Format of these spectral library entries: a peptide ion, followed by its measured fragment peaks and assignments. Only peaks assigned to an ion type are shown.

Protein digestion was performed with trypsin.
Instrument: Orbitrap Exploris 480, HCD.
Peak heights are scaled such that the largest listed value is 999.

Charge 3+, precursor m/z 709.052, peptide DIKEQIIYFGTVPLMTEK
104.054   118 "imm. M"
120.081   603 "imm. F"
129.102   246 "y1-H2O"
136.076   549 "imm. Y"
147.114   62 "y1"
183.149   66 "internal PL-CO"
199.183   45 "internal II-CO"
201.124   85 "a2"
211.146   81 "internal PL"
227.176   61 "internal II"
283.145   102 "internal YF-CO"
311.140   61 "internal YF"
359.696   46 "y6++"
377.207   59 "y3"
499.292   72 "internal IKEQ"
508.244   109 "y4"
586.321   44 "a5"
614.318   205 "b5"
700.373   96 "y6-H2O"
718.384   999 "y6"
727.402   405 "b6"
840.491   301 "b7"
918.502   122 "y8"
957.514   108 "y9-H2O"
975.523   371 "y9"
1003.550   194 "b8"
1122.591   212 "y10"
1285.651   55 "y11"
ID confidence: 0.99

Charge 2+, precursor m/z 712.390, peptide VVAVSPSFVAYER
102.055   33 "imm. E"
120.081   186 "imm. F"
136.077   63 "imm. Y"
143.119   143 "internal VA-CO"
171.115   119 "internal VA"
171.150   444 "a2"
175.121   149 "y1"
199.145   570 "b2"
258.147   99 "internal AVS"
270.182   662 "b3"
341.257   139 "a4"
357.216   84 "internal VAVS"
369.251   78 "b4"
456.284   45 "b5"
467.228   45 "y3"
484.749   198 "y8++"
528.265   78 "y9++"
538.271   76 "y4"
784.407   42 "y6"
871.430   103 "y7"
968.489   835 "y8"
1055.522   999 "y9"
1154.592   350 "y10"
1225.627   624 "y11"
ID confidence: 0.99

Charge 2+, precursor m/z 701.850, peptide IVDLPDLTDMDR
104.054   14 "imm. M"
175.119   77 "y1"
185.094   11 "internal PD-CO"
185.165   282 "a2"
187.108   12 "internal VD-CO"
201.123   49 "internal DL-CO"
213.088   29 "internal PD"
213.160   217 "b2"
215.105   12 "internal VD"
215.139   17 "internal LT"
229.120   30 "internal DL"
326.173   33 "internal DLP"
328.187   600 "b3"
413.279   63 "a4"
421.187   73 "y3"
425.239   14 "internal VDLP"
441.271   47 "b4"
481.718   91 "y8++"
536.217   26 "y4"
538.260   30 "y9++"
542.250   12 "internal PDLTD"
637.266   58 "y5"
750.344   134 "y6"
865.367   78 "y7"
944.422   11 "y8-H2O"
962.426   999 "y8"
1075.506   112 "y9"
1190.537   386 "y10"
1289.618   32 "y11"
ID confidence: 0.99